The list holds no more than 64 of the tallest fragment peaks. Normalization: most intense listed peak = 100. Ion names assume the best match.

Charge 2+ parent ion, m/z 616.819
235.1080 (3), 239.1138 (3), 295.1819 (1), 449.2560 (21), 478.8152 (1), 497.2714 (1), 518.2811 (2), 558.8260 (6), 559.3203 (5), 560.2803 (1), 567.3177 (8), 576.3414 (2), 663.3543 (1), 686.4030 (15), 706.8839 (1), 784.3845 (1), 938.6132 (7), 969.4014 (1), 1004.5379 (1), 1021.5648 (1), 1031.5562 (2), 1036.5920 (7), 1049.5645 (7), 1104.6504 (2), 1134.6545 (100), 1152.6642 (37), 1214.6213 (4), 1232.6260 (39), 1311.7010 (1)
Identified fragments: 295.1819 = y3; 449.2560 = y5; 560.2803 = y12²⁺; 784.3845 = b8; 518.2811 = y6-H3PO4; 1021.5648 = y12-H3PO4; 686.4030 = b8-H3PO4; 1232.6260 = precursor
Sequence: LGGGGLR(+6.02)S(+79.97)PGGGR(+6.02)
Assignment confidence: fairly confident, 90%
Modified residues: a heavy SILAC label on R7, phosphorylation on S8 and a heavy SILAC label on R13
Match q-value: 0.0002
Protein match: RNA-binding protein MEX3A (MEX3A, A1L020)
Residues: 455-467
Precursor neutral mass: 1231.623 Da
Order not shown by the fragments: G2-S8, P9-G10, G11-R13

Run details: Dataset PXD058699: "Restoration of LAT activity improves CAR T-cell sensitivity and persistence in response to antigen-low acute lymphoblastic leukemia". The sample was prepared from Homo sapiens. The proteins underwent trypsin digestion. Data acquired on Q Exactive HF-X. The peak lists were processed by MaxQuant, which moves fragments of known charge to their 1+ m/z.